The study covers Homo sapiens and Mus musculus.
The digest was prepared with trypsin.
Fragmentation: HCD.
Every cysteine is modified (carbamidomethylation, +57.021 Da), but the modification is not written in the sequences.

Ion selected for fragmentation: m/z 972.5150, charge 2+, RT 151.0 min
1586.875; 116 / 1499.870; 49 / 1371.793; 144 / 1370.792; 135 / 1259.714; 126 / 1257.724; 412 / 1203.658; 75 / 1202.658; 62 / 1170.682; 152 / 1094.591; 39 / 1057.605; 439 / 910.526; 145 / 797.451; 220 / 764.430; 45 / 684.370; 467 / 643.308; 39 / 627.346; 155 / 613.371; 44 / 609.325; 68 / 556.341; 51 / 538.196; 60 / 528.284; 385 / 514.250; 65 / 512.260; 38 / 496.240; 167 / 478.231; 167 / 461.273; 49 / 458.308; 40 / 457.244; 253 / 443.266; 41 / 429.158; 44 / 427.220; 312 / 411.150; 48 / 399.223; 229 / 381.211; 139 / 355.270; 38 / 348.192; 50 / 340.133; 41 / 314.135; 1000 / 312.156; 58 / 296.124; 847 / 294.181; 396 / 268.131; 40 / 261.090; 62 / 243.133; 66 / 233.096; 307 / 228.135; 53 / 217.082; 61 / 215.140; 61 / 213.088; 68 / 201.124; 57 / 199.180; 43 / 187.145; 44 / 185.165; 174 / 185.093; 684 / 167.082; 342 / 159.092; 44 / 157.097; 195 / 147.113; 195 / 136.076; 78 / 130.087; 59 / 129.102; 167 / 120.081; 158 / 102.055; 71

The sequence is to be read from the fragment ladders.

Charge 2+ and m/z 972.5150 put the neutral mass of the precursor at 1943.015 Da.

Beginning at water plus a proton (19.018), read the y ions from the C-terminus:
y1 147.113: +128.095 = K
y2 294.181: +147.068 = F
y3 457.244: +163.063 = Y
y4 528.284: +71.040 = A
y5 627.346: +99.062 = V
y6 684.370: +57.024 = G
y7 797.451: +113.081 = L/I
y8 910.526: +113.075 = L/I
y9 1057.605: +147.079 = F
y10 1170.682: +113.077 = L/I
y11 1257.724: +87.042 = S
y12 1370.792: +113.068 = L/I
y14 1586.875: +216.083 = possibly D + T, or E + S (order not shown)
Interval from the last y ion to the full peptide (MH+): 357.15 = residues left unassigned

Combined: [gap 357.15][gap 216.083]LSLFLLGVAYFK. These steps give only the mass of each gap. Read L as L or I.

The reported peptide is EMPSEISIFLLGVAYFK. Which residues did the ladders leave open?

- EMP: calculated 357.136, observed 357.15
- SE: calculated 216.075, observed 216.083
Peptide mass: 1943.011 Da (calculated).

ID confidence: 99%
Peak assignments:
102.06,a1
120.08,imm. F
129.10,y1-H2O
130.09,y1-NH3
136.08,imm. Y
147.11,y1
157.10,internal GV
167.08,internal PS-H2O
185.09,internal PS
201.12,internal IS
215.14,internal EI-CO
217.08,internal SE
228.14,internal GVA
233.10,a2
243.13,internal EI
261.09,b2
294.18,y2
296.12,internal PSE-H2O
314.14,internal PSE
340.13,b3-H2O
348.19,internal SIF
427.22,internal PSEI
457.24,y3
461.27,internal ISIF
514.25,internal PSEIS
528.28,y4
627.35,y5
684.37,y6
797.45,y7
910.53,y8
1057.61,y9
1170.68,y10
1257.72,y11
1370.79,y12
1371.79,y12 M+1
1499.87,y13
1586.88,y14